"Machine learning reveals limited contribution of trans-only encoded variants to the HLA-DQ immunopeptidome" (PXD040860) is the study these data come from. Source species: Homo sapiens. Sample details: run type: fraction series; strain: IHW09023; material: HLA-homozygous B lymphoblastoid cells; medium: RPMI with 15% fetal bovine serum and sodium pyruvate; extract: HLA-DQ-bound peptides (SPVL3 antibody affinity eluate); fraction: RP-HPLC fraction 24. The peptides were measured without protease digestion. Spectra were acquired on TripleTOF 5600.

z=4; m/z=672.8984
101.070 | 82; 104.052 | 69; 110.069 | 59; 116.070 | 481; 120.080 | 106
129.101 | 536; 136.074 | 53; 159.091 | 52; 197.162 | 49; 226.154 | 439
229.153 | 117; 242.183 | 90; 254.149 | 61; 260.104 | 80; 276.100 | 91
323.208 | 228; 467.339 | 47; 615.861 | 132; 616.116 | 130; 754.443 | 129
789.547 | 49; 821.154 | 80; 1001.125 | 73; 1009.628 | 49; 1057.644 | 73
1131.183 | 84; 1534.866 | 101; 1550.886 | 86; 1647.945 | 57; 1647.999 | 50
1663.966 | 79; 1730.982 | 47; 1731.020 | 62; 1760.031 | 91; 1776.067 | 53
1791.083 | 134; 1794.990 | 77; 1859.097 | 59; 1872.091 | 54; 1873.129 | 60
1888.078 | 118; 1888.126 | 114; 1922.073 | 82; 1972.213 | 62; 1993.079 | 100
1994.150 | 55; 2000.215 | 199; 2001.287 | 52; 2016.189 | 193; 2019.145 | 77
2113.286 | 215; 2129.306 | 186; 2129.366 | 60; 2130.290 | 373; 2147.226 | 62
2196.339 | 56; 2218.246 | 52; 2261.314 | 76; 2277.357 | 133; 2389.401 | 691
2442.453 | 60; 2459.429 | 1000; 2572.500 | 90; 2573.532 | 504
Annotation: {"immonium Q": 101.070, "immonium M": 104.052, "y1": 116.070, "y2": 229.153, "b2": 242.183, "int(PKP)": 323.208, "b4": 467.339, "b20^3": 754.443, "b7": 789.547, "b18^2": 1001.125, "b19^2": 1057.644, "b20^2": 1131.183, "b16": 1791.083, "b17": 1888.126, "b18": 2001.287, "b20": 2261.314, "b21": 2389.401, "b22-18": 2442.453, "b23": 2573.532}
Leading candidate: KLPKPPKPVSKMRMATPLLM(+15.99)QALP
Certainty: high
Bond coverage: 11 of 23 | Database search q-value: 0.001 | Species: Homo sapiens